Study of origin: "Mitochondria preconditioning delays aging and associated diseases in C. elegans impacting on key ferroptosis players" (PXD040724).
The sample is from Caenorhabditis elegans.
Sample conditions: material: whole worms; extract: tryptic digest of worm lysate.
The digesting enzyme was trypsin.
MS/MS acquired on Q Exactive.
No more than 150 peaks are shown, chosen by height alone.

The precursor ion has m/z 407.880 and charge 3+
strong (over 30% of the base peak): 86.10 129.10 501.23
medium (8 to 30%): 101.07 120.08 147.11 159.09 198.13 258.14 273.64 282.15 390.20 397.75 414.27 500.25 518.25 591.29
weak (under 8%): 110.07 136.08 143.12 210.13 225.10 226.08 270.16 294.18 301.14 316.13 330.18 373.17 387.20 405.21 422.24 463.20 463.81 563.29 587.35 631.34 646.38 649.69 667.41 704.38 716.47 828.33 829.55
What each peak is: 86.10: imm(L/I), 101.07: imm(Q), 120.08: imm(F), 129.10: y1-H2O+, 147.11: y1+, 159.09: imm(W), 258.14: y2-H2O+, 316.13: int. EW, 373.17: y3-NH3+, 387.20: b3-H2O+, 390.20: y3+, 405.21: b3+, 463.20: int. FEW, 500.25: y4-H2O+, 501.23: y4-NH3+, 518.25: y4+, 563.29: a4+, 591.29: b4+, 631.34: y5+, 704.38: b5+
Rank 1: KFEWLQNEK - 99%
Modified residues: none
Chemical formula: C57H84N14O16
Share of listed intensity explained: 71%
Bond coverage: 5 of 8
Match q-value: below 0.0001
Protein: Vitellogenin-6 (vit-6, P18948)